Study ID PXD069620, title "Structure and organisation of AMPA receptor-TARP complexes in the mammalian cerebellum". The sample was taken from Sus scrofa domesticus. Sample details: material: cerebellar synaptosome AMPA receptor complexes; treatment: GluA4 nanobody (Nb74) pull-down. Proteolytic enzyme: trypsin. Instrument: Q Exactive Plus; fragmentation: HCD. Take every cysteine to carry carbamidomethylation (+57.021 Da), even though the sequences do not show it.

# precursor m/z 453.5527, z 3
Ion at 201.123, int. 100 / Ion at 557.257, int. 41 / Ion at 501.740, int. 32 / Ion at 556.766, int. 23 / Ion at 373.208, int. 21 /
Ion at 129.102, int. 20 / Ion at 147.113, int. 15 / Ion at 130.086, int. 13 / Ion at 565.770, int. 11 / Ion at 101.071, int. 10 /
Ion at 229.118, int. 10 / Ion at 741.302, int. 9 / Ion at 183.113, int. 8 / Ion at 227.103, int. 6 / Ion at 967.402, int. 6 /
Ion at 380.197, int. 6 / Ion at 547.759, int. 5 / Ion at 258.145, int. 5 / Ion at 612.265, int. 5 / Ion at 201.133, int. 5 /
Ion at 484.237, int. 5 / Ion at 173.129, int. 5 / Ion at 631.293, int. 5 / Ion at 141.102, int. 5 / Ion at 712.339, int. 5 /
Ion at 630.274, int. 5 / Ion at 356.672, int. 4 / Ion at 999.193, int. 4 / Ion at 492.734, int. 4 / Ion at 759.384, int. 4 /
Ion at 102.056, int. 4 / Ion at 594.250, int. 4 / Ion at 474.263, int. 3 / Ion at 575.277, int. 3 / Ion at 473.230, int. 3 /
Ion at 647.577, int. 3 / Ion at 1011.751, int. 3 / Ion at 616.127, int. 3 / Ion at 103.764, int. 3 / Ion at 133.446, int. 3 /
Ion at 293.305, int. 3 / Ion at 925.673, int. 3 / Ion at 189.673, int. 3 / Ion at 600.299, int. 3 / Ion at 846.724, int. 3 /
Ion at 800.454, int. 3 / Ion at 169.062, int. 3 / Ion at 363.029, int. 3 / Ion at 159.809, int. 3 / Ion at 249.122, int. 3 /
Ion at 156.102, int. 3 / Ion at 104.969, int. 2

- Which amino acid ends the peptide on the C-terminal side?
  Residue: lysine (K).

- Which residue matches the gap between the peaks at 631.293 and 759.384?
  Here the gap is 128.091, a match for lysine (K) with its residue mass of 128.095.

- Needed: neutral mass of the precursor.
  The m/z less the proton mass (1.00728), all multiplied by 3, is 1357.636 Da.

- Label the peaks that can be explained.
  y1 +K (147.113) | y3 +PE (373.208) | y5 +EE (631.293) | y6 +K (759.384) | y6++ (380.197) | y8++ +GE (473.230) | y9++ +G (501.740) | y10++ +Q (565.770) | b2 +DL (229.118) | y1-H2O (129.102) | y1-NH3 (130.086) | y2-H2O (258.145) | y4-H2O (484.237) | y9-H2O++ (492.734) | y10-H2O++ (556.766) | y10-NH3++ (557.257) | a2 (201.123) | internal EP (227.103) | imm Q (101.071) | imm E (102.056)

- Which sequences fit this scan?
  DLQGGEKEEPEK, near certain

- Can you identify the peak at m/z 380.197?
  mz=380.197; ion=y6++; description=the last 6 residues (KEEPEK), charge 2+